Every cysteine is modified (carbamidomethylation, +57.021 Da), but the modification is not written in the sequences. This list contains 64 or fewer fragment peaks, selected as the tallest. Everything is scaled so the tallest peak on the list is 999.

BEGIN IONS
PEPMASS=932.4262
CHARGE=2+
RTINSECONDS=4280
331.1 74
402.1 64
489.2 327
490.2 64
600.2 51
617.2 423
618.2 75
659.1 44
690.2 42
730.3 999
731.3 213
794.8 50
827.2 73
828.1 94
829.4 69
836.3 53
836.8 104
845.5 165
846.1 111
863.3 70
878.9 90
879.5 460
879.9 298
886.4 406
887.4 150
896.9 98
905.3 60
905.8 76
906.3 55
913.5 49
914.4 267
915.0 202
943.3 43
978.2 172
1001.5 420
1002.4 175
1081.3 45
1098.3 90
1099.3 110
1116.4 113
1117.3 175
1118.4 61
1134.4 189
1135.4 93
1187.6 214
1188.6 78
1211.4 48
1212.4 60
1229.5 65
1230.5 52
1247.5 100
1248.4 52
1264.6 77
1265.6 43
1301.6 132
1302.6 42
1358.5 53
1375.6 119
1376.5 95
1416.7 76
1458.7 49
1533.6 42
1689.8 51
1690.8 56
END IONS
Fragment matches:
* 331.1 = y3 +GVR
* 402.1 = y4 +A
* 489.2 = y5 +S
* 617.2 = y6 +Q
* 730.3 = y7 +L
* 886.4 = y9 +GV
* 1001.5 = y10 +D
* 1187.6 = y11 +W
* 1301.6 = y12 +N
* 1416.7 = y13 +D
* 794.8 = y15(2+) +GD
* 845.5 = y16(2+) +T
* 863.3 = b8
* 978.2 = b9 +D
* 1134.4 = b11 +GV
* 1247.5 = b12 +L
* 1375.6 = b13 +Q
* 1533.6 = b15 +SA
* 600.2 = y6-NH3
* 836.3 = y16-H2O(2+)
* 879.9 = y17-H2O(2+)
* 659.1 = b7-H2O
* 846.1 = b8-NH3
* 1116.4 = b11-H2O
* 1117.3 = b11-NH3
* 1229.5 = b12-H2O
* 1358.5 = b13-NH3
* 490.2 = y5 isotope
* 618.2 = y6 isotope
* 731.3 = y7 isotope
* 887.4 = y9 isotope
* 1002.4 = y10 isotope
* 1118.4 = b11-NH3 isotope
* 1135.4 = b11 isotope
* 1188.6 = y11 isotope
* 1248.4 = b12 isotope
* 1302.6 = y12 isotope
* 1376.5 = b13 isotope
Sequence: SSTGDDNWDGVLQSAGVR
Confidence: 99%
Competing matches: -
Modifications: none | Monoisotopic mass: 1862.8395 Da | Backbone bonds with an ion: 12 of 17 | Precursor neutral mass: 1862.838 Da | Residues whose order the peaks leave open: G4-D5, G10-V11, G16-R18

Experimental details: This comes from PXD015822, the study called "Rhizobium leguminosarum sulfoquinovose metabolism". Source species: Rhizobium cf. leguminosarum. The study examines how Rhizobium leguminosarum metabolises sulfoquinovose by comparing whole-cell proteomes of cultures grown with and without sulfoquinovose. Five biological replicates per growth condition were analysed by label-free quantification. The sample: material: whole cell lysate; treatment: sulfoquinovose. The proteins had been digested by trypsin. Instrument used: LTQ Orbitrap Elite. Fragmentation used: CID. Expect fragment mass errors of up to 0.5 m/z.